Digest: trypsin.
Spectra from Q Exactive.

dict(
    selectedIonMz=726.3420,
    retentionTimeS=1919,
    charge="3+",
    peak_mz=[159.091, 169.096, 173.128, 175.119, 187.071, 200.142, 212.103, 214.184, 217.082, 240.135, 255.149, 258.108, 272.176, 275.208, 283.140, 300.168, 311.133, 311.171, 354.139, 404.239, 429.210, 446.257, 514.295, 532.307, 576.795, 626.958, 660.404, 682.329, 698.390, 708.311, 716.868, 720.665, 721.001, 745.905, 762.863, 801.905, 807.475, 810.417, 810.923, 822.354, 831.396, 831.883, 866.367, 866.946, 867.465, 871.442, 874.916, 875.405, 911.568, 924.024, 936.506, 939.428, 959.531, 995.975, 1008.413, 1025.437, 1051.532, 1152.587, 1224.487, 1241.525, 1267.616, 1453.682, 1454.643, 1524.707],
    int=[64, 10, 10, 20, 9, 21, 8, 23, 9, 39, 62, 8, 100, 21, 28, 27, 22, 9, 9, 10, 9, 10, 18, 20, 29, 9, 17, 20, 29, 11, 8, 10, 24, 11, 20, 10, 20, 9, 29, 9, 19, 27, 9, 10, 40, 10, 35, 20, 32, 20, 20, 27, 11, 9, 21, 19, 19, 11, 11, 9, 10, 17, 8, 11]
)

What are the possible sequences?
WLESHADADTDEFKEQKK
Match probability: 99%

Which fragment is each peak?
mz,ion
159.091,imm(W)
187.071,int(AD)
217.082,int(ES)
258.108,int(EQ)
272.176,a2
275.208,y2
300.168,b2
354.139,int(ESH)
404.239,y6^2+
429.210,b3
514.295,y4-H2O
532.307,y4
576.795,y9^2+
660.404,y5
720.665,precursor-NH3^3+
721.001,precursor-NH3^3+ 13C
762.863,y13^2+
807.475,y6
831.396,y14^2+
874.916,y15^2+
936.506,y7
939.428,y16^2+
995.975,y17^2+
1025.437,b9
1051.532,y8
1152.587,y9
1241.525,b11
1267.616,y10
1453.682,y12
1524.707,y13

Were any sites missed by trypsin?
2; cleavage was missed after K14 and K17.

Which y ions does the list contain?
y2, y4, y5, y6, y7, y8, y9, y10, y12, y13, y14, y15, y16 and y17.

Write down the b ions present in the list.
b2, b3, b9 and b11.

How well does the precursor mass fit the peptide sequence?
By calculation the m/z is 726.3430, which means an error of -1.4 ppm.